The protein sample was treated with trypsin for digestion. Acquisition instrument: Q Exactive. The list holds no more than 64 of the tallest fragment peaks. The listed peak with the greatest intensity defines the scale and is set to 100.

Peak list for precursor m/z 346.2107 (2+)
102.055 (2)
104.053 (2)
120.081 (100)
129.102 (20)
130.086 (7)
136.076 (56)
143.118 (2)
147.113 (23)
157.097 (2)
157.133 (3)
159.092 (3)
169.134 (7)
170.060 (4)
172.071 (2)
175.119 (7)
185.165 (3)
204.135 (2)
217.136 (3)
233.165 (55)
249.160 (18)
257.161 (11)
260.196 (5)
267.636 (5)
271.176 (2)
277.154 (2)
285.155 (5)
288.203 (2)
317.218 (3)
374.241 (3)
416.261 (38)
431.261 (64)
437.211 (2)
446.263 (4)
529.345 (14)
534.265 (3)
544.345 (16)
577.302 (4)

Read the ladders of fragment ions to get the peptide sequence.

For precursor m/z 346.2107 and charge 2+: neutral mass 690.407 Da.

y series | from C-terminus | start H2O + H+ (19.018):
y1 147.113: +128.095 = K
y2 260.196: +113.083 = L/I
y3 317.218: +57.022 = G
y4 374.241: +57.023 = G
y5 431.261: +57.020 = G
y6 544.345: +113.084 = L/I
The gap from the last y ion to the whole peptide (MH+) is 147.07, which corresponds to F

FIGGGLK is the matched peptide, and its calculated mass is 690.406 Da. Telling L from I takes more than these masses.

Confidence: confident
Fragment ions:
imm(F)	120.081
y1-H2O	129.102
y1-NH3	130.086
y1	147.113
internal GGG	172.071
a2	233.165
y2	260.196
internal IGGG	285.155
y3	317.218
y4	374.241
y5	431.261
y6	544.345